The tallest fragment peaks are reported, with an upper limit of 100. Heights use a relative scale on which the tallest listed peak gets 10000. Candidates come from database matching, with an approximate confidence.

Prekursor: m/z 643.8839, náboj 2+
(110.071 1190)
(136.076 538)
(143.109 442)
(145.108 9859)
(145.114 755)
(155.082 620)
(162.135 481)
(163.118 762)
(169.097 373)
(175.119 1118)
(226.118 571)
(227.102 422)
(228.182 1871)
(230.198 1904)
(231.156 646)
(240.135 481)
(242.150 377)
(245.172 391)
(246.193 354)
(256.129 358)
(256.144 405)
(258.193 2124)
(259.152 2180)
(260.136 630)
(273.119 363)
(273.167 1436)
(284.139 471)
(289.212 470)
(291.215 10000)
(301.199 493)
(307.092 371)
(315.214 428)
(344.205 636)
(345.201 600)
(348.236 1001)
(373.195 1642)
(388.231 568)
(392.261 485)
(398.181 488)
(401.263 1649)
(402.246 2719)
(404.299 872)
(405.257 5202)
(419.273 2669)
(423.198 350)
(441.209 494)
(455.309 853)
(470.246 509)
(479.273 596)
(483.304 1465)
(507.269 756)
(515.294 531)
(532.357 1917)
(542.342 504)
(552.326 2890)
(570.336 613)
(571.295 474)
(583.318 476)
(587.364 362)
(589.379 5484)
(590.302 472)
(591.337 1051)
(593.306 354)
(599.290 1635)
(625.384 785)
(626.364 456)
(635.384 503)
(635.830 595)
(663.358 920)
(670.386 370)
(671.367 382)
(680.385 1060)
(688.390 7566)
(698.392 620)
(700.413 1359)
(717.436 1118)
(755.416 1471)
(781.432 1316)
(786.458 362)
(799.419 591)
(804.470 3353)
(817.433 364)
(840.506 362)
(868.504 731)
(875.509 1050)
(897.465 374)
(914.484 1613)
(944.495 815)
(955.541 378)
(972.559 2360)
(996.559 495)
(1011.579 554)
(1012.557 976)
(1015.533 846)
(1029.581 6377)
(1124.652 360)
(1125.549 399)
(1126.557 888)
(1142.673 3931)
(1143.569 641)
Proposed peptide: [+144.1021]-IGPASQGLQK[+144.1021]
Assignment confidence: 99%
Mods: an iTRAQ 4-plex tag on the N-terminus and an iTRAQ 4-plex tag on K10 | Chemical formula: C51[13C]6H99N15[15N]2O16 | Monoisotopic mass: 1285.7598 Da | Mass error: -5.1 ppm | Intensity explained: 55% | Neutral mass: 1285.753 Da
Fragment ions:
291.215,y(1)
145.108,whole tag
1029.581,y(9)
589.379,y(4)
804.470,y(6)
552.326,b(5)-H2O
402.246,y(2)-NH3
419.273,y(2)
972.559,y(8)
258.193,b(1)
532.357,y(3)
230.198,a(1)
401.263,y(2)-H2O
755.416,b(7)
483.304,b(4)
700.413,y(5)-NH3
717.436,y(5)
680.385,b(6)-H2O
875.509,y(7)
1012.557,y(9)-NH3
455.309,a(4)
868.504,b(8)
155.082,internal-GP
698.392,b(6)
570.336,b(5)
226.118,internal-GPA
1011.579,y(9)-H2O
515.294,y(9)(2+)
542.342,a(5)
996.559,b(9)
441.209,internal-PASQG
315.214,b(2)
955.541,y(8)-NH3
242.150,internal-LQ
169.097,internal-PA
273.119,internal-SQG
786.458,y(6)-H2O
840.506,a(8)
256.129,internal-PAS

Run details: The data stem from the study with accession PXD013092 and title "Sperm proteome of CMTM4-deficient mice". The sample derives from Mus musculus. Conditions of this sample: material: sperm; itraq mix: Cmtm4 knockout and wild type. Digestion was done with trypsin. Instrument of acquisition: Q Exactive.